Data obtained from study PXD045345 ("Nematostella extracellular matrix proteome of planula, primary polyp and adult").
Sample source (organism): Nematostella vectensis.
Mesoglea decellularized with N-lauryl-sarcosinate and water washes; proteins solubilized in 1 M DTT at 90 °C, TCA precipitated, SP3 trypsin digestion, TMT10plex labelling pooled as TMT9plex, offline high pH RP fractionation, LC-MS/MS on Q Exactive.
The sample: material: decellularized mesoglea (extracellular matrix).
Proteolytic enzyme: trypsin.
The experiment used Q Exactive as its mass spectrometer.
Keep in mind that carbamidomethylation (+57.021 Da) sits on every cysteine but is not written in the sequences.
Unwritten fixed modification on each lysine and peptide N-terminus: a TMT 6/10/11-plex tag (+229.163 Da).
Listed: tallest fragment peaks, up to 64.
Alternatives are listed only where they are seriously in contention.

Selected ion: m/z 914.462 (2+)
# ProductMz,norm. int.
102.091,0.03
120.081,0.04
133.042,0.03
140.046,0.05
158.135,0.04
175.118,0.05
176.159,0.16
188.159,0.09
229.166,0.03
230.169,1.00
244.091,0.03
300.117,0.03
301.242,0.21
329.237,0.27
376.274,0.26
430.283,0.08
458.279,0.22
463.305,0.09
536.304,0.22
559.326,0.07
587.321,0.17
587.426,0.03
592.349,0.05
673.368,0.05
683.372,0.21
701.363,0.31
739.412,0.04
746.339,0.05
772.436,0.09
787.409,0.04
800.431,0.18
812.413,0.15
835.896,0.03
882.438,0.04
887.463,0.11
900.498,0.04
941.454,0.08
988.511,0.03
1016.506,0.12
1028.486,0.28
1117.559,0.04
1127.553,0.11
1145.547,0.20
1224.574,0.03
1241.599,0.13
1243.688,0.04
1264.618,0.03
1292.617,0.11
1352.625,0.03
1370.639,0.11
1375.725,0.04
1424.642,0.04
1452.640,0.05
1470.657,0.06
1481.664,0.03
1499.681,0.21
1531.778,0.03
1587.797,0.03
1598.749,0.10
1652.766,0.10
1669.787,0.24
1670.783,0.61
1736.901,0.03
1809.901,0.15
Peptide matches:
* VEENVSEEFCK | 99%
Mods: only the fixed ones
Chemical formula: C73[13C]8H128N16[15N]2O27S
Calculated mass: 1826.9126 Da
Intensity explained: 70%
Bond coverage: 10 of 10
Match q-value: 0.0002
Protein match: Vacuolar protein sorting-associated protein 53 homolog (NEMVEDRAFT_v1g115608, A7SEW1)
Position in protein: 288-298
Taxon: Nematostella vectensis
Observed mass: 1826.909 Da
Residues the ladder does not order: none
Assigned peaks: [(120.08, "immonium F"), (133.04, "immonium C(cam)"), (230.17, "tag ion"), (244.09, "int(EN)"), (301.24, "a1+"), (329.24, "b1+"), (376.27, "y1+"), (430.28, "a2+"), (458.28, "b2+"), (536.30, "y2+"), (559.33, "a3+"), (587.32, "b3+"), (673.37, "a4+"), (683.37, "y3+"), (701.36, "b4+"), (772.44, "a5+"), (800.43, "b5+"), (812.41, "y4+"), (887.46, "b6+"), (941.45, "y5+"), (988.51, "a7+"), (1016.51, "b7+"), (1028.49, "y6+"), (1117.56, "a8+"), (1127.55, "y7+"), (1145.55, "b8+"), (1224.57, "y8-NH3+"), (1241.60, "y8+"), (1264.62, "a9+"), (1292.62, "b9+"), (1352.63, "y9-H2O+"), (1370.64, "y9+"), (1424.64, "a10+"), (1452.64, "b10+"), (1481.66, "y10-H2O+"), (1499.68, "y10+")]